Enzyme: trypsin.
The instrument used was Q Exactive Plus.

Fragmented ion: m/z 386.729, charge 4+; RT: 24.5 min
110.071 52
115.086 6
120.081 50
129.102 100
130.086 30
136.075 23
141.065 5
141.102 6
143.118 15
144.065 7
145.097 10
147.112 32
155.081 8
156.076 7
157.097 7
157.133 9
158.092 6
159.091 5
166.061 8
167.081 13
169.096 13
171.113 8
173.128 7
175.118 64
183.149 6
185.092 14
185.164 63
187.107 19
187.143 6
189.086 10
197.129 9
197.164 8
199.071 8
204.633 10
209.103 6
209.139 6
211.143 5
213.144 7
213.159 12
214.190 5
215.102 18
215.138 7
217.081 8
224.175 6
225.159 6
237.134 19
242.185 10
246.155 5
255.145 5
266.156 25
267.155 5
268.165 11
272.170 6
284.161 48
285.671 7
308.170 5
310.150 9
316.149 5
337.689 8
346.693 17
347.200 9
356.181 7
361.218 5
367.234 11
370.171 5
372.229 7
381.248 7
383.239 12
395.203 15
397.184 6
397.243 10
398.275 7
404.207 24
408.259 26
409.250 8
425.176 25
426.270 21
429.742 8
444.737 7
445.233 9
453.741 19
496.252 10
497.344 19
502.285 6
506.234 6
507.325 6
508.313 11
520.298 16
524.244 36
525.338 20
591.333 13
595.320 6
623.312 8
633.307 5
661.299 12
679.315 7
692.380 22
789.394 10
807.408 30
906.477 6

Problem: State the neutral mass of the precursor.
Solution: Subtract 1.00728 from the m/z and multiply the result by 4: 1542.887 Da.

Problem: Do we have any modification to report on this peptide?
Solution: No, none to report.

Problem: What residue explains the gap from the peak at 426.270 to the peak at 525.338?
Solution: The distance between the peaks is 99.068, which fits the residue mass of valine (V), 99.068.

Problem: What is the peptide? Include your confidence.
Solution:
#1 KLPSVLVDTAHVHK - 0.99

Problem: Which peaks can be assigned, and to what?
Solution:
H immonium: 110.071
y1-H2O: 129.102
y1-NH3: 130.086
y1: 147.112
b4-H2O++: 204.633
a2: 214.190
b2-H2O: 224.175
b2-NH3: 225.159
b2: 242.185
PSV internal: 284.161
AHV internal: 308.170
TAH internal: 310.150
VDT internal: 316.149
y6-H2O++: 337.689
y6++: 346.693
y3: 383.239
y7-H2O++: 395.203
LPSV internal: 397.243
a4: 398.275
y7++: 404.207
b4-H2O: 408.259
DTAH internal: 425.176
b4: 426.270
y8-H2O++: 444.737
y8-NH3++: 445.233
y8++: 453.741
a5: 497.344
y4-H2O: 502.285
b5-H2O: 507.325
b5-NH3: 508.313
y4: 520.298
b5: 525.338
y5: 591.333
y6: 692.380
y7-H2O: 789.394
y7: 807.408
y8: 906.477

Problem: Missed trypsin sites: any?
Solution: It contains 1, located after K1.

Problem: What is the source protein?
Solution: Proteasome alpha-type subunits domain-containing protein (PTTT1_LOCUS33972, A0A8J9X921), residues 51 to 64.

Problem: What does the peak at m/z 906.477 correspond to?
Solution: It is y8 at m/z 906.477: the last 8 residues (VDTAHVHK), charge 1+.

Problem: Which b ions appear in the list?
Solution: b2, b4 and b5.